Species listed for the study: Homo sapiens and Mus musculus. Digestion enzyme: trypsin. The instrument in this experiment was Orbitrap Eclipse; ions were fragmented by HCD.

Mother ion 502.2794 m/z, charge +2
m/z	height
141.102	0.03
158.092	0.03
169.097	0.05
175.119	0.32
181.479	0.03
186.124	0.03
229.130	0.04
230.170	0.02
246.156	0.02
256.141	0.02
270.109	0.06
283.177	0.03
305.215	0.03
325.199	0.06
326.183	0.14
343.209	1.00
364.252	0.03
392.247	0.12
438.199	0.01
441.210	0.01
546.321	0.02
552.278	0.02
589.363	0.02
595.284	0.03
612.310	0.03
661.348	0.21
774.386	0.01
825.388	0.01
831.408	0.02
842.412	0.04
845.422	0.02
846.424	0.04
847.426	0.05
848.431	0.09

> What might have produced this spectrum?
- (tmtpro)-SPGDPAR (95%)

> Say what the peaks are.
y3: 343.209
y1: 175.119
b4: 661.348
y3-17: 326.183
b1: 392.247
y3-18: 325.199
int(PGD): 270.109
int(PA): 169.097
y2-17: 229.130
y1-17: 158.092
y6-17: 595.284
a1: 364.252
int(PA-28): 141.102
y6: 612.310
cleaved tag: 305.215
b3: 546.321
y2: 246.156
int(PGDPA): 438.199
y4-17: 441.210